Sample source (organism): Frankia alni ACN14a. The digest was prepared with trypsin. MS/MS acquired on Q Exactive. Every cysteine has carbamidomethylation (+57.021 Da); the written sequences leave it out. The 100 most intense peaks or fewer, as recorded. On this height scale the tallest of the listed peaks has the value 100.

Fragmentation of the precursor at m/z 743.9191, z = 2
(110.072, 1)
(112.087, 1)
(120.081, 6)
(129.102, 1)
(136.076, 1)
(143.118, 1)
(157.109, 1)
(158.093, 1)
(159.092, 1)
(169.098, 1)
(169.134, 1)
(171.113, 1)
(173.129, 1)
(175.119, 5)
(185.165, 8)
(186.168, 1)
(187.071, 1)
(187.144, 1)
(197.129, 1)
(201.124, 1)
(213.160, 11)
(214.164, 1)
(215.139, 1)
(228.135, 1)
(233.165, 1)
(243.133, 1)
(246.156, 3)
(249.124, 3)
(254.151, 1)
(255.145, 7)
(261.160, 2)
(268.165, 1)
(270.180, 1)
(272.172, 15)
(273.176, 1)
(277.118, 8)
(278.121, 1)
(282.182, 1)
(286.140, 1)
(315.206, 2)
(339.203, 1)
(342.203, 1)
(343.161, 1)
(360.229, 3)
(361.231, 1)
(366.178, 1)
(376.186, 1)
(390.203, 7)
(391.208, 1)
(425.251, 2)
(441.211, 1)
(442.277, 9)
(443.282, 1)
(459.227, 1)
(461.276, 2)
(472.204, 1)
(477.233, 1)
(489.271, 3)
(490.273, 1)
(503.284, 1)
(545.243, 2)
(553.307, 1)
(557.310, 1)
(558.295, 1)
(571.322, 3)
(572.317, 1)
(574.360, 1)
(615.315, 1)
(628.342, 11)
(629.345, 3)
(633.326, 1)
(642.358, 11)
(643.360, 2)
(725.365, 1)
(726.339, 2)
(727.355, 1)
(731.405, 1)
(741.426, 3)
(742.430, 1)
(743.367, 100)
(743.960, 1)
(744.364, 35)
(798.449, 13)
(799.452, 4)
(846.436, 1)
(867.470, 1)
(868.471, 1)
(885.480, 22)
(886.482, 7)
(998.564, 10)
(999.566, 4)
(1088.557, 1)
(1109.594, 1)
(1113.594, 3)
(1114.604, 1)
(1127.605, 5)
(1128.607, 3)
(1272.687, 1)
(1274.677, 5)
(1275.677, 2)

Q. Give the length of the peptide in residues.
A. Its length is 14 residues.

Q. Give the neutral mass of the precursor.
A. Computed: 1485.824 Da. Method: (m/z − 1.00728) × 2.

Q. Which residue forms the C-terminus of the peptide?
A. Residue: arginine (R).

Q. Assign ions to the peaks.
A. 112.087 = immonium R-NH3; 120.081 = immonium F; 143.118 = VA-CO internal; 157.109 = y(1)-H2O; 158.093 = y(1)-NH3; 169.134 = PV-CO internal; 171.113 = VA internal; 173.129 = LS-CO internal; 175.119 = y(1); 185.165 = a(2); 186.168 = a(2) isotope; 197.129 = PV internal; 201.124 = LS internal; 213.160 = b(2); 214.164 = b(2) isotope; 215.139 = EL-CO internal; 228.135 = GVA internal; 233.165 = LF-CO internal; 243.133 = EL internal; 246.156 = y(2); 249.124 = FE-CO internal; 261.160 = LF internal; 268.165 = PVA internal; 277.118 = FE internal; 278.121 = FE internal isotope; 360.229 = b(3); 361.231 = b(3) isotope; 390.203 = LFE internal; 391.208 = LFE internal isotope; 425.251 = y(4)-NH3; 442.277 = y(4); 443.282 = y(4) isotope; 461.276 = a(4); 477.233 = FELS internal; 489.271 = b(4); 490.273 = b(4) isotope; 503.284 = LFEL internal; 553.307 = y(5)-H2O; 571.322 = y(5); 642.358 = y(6); 643.360 = y(6) isotope; 741.426 = y(7); 742.430 = y(7) isotope; 798.449 = y(8); 799.452 = y(8) isotope; 867.470 = y(9)-H2O; 868.471 = y(9)-H2O isotope; 885.480 = y(9); 886.482 = y(9) isotope; 998.564 = y(10); 999.566 = y(10) isotope; 1109.594 = y(11)-H2O; 1127.605 = y(11); 1128.607 = y(11) isotope; 1274.677 = y(12); 1275.677 = y(12) isotope

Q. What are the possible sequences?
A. {"VLFELSGVAEPVAR": "99%"}

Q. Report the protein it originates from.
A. Large ribosomal subunit protein uL16 (rplP, Q0RRR4), residues 102 to 115.

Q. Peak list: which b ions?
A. b2, b3 and b4.

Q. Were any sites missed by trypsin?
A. No missed sites.

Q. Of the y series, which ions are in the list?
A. y1, y2, y4, y5, y6, y7, y8, y9, y10, y11 and y12.